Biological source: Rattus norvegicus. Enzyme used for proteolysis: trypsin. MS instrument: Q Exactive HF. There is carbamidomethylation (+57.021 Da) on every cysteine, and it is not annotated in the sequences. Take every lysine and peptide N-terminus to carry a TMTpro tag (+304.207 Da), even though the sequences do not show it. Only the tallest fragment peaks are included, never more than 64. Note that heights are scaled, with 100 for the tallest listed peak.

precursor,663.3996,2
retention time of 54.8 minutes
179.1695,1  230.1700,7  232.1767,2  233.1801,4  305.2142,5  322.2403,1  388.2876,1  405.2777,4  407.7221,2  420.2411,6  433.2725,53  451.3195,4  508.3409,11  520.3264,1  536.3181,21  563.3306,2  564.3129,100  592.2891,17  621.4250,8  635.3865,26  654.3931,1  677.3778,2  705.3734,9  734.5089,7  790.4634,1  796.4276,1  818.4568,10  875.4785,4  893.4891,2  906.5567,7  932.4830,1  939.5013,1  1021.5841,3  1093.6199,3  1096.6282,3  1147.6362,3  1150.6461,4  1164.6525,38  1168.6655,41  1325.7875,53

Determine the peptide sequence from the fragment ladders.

Since the precursor at m/z 663.3996 has charge 2+, its neutral mass is 1324.785 Da.

The y series goes from the C-terminus, and its starting value is water plus a proton (19.018):
y1 451.3195: +432.3017 = K(+304.21)
y2 508.3409: +57.0214 = G
y3 621.4250: +113.0841 = L/I
y4 734.5089: +113.0839 = L/I
y6 906.5567: +172.0478 = possibly D + G (order not shown)
Going from the last y ion to the whole peptide (MH+): 419.24 = D with the terminal +304.21

b series, N-terminal end first, starting from the mass of a proton (1.007):
b1 420.2411: +419.2338 = D with the terminal +304.21
b3 592.2891: +172.0480 = possibly D + G (order not shown)
b4 705.3734: +113.0843 = L/I
b5 818.4568: +113.0834 = L/I
b6 875.4785: +57.0217 = G
Beyond the last b ion, up to the whole peptide (MH+, less water): 432.30 = K(+304.21)

Sequence with mass gaps: D(172.0480 Da)LLGK. Leu and Ile weigh the same, so both are written L.

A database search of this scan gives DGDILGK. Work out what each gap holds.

172.0480: GD, 172.048 by calculation
Calculated mass 1324.785 Da; observed 1324.785 Da.

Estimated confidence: 0.99
Fragment annotation:
- 305.2142: tag ion
- 420.2411: b1+
- 451.3195: y1+
- 508.3409: y2+
- 592.2891: b3+
- 621.4250: y3+
- 654.3931: precursor-H2O++
- 677.3778: a4+
- 705.3734: b4+
- 734.5089: y4+
- 790.4634: a5+
- 818.4568: b5+
- 875.4785: b6+
- 906.5567: y6+
- 1325.7875: precursor+